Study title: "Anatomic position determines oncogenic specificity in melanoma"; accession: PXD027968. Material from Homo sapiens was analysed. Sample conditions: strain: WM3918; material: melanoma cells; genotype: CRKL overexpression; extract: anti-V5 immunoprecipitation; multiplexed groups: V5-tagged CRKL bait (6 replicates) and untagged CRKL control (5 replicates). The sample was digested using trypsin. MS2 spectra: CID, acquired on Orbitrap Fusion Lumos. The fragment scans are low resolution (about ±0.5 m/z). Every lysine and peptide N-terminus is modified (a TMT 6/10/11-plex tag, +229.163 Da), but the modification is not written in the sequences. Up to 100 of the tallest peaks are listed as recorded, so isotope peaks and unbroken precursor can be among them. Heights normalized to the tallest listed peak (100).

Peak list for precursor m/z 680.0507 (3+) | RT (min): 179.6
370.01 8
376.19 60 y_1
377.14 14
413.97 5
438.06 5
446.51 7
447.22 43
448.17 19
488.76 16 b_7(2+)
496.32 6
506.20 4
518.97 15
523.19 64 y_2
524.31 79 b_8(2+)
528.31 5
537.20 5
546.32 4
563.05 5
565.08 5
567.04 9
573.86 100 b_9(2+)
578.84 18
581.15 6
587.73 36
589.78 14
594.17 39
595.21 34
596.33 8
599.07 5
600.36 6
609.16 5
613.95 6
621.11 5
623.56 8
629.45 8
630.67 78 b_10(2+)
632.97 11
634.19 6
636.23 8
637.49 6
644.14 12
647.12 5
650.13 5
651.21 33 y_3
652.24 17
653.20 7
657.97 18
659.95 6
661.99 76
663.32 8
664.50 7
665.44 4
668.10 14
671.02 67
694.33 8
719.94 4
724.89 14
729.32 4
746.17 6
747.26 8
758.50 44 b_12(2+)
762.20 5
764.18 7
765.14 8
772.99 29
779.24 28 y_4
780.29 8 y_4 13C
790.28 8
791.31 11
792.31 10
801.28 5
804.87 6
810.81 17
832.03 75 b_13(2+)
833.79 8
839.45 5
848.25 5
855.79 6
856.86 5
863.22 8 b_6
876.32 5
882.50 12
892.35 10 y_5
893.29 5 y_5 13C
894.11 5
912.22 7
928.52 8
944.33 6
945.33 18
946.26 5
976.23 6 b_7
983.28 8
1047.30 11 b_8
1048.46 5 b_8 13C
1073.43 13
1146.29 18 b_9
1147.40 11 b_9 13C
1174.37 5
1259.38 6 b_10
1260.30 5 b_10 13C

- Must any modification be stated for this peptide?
  No modifications to list.

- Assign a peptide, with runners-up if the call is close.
  1) FNEDGALAVLQQFK (prob. 0.99)

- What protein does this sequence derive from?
  Heterogeneous nuclear ribonucleoprotein Q (SYNCRIP, O60506), residues 68 to 81.

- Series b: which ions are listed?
  b6, b7, b8, b9, b10, b12 and b13.